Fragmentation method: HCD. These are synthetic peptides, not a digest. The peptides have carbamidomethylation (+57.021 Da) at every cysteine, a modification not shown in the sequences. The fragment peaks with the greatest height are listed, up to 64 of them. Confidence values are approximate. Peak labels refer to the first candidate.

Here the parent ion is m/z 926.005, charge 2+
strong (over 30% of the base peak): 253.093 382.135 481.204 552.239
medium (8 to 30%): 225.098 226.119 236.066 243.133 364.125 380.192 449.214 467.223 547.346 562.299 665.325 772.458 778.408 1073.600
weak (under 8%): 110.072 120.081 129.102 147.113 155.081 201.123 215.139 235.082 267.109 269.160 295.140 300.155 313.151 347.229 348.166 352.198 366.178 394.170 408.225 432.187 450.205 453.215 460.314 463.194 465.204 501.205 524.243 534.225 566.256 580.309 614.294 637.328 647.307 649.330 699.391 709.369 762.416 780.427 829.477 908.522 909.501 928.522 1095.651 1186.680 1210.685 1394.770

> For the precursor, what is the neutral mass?
1849.995 Da, which is the difference m/z − 1.00728 multiplied by 2.

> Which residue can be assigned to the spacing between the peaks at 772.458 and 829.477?
Gap: 57.019 | Match: glycine (G) | Residue mass: 57.021

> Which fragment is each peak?
- imm(H), 110.07
- imm(F), 120.08
- y1-H2O, 129.10
- y1, 147.11
- internal-PG, 155.08
- internal-SI, 201.12
- a2, 225.10
- internal-PQ, 226.12
- b2-H2O, 235.08
- b2, 253.09
- internal-HE, 267.11
- internal-PQS-H2O, 295.14
- internal-EVA, 300.16
- internal-PQS, 313.15
- y3, 347.23
- internal-HEV-H2O, 348.17
- b3-H2O, 364.13
- internal-HEV, 366.18
- internal-PGPQ, 380.19
- b3, 382.14
- y4, 460.31
- b4-H2O, 463.19
- internal-PGPQS, 467.22
- b4, 481.20
- a5, 524.24
- y5, 547.35
- b5, 552.24
- internal-PGPQSI, 580.31
- a6, 637.33
- b6, 665.33
- y7, 772.46
- b7, 778.41
- y8, 829.48
- y9-H2O, 908.52
- y9-NH3, 909.50
- y10, 1073.60
- y11, 1186.68

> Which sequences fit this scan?
DHEVALIFPGPQSISIK
Estimated probability: 99%

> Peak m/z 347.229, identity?
The ion observed at m/z 347.229 is y3. It represents the last 3 residues (SIK), charge 1+.

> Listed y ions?
y1, y3, y4, y5, y7, y8, y10 and y11.

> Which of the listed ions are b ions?
b2, b3, b4, b5, b6 and b7.